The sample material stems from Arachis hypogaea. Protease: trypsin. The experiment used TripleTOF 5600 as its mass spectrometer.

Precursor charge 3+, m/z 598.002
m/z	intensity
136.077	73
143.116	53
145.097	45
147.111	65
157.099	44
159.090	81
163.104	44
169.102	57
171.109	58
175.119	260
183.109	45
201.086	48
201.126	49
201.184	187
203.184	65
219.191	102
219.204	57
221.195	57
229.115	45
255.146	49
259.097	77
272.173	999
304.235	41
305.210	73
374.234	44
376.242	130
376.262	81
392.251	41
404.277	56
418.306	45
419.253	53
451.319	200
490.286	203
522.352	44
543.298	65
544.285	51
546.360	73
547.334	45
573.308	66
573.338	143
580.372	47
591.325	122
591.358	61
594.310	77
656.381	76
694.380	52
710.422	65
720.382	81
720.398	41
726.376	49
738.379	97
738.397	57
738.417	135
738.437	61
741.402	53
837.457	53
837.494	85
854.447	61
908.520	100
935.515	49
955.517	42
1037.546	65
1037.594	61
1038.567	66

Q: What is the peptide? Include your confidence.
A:
1) [+304.2054]-ANTFVAEVLGVDPR (prob. 0.99)

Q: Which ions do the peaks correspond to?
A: y1 175.119 | y2-NH3 255.146 | y2 272.173 | b2 490.286 | y5 543.298 | b3-H2O 573.338 | y6 656.381 | a4 710.422 | b4-H2O 720.398 | b4 738.417 | b5 837.494 | b6 908.520 | y9 955.517 | b7 1037.546

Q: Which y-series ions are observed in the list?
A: y1, y2, y5, y6 and y9.